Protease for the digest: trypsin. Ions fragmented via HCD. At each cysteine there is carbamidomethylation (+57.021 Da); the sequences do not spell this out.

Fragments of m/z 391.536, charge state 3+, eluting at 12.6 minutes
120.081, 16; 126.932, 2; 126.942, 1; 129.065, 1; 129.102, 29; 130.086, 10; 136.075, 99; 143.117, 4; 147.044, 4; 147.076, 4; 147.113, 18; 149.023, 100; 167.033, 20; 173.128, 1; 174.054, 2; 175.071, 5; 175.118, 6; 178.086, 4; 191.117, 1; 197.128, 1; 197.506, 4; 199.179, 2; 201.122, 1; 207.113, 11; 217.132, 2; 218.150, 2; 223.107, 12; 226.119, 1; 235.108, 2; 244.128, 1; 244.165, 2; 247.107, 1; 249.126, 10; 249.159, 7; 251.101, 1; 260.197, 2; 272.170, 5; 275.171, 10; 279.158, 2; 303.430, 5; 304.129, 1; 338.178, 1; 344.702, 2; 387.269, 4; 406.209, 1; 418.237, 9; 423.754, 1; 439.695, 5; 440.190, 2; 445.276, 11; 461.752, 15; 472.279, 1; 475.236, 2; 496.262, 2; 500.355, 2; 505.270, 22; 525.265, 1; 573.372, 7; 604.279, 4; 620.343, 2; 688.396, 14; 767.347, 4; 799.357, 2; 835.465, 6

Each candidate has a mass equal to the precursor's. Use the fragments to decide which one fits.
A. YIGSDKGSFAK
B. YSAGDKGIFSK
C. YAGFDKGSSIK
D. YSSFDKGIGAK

Answer: D
The number of matched b and y ions is 3 for A, 4 for B, 4 for C and 12 for D.

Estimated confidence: 99%
Annotated peaks: 120.08 imm(F); 129.07 int GA; 129.10 y1-18; 130.09 y1-17; 136.08 imm(Y); 147.08 int SS-28; 147.11 y1; 175.07 int SS; 201.12 y2-17; 207.11 int SF-28; 218.15 y2; 223.11 a2; 235.11 int SF; 244.13 int DK; 251.10 b2; 275.17 y3; 279.16 y8^3+; 344.70 y7^2+; 418.24 y8^2+; 445.28 y5; 461.75 y9^2+; 496.26 y10-18^2+; 505.27 y10^2+; 573.37 y6; 688.40 y7; 835.47 y8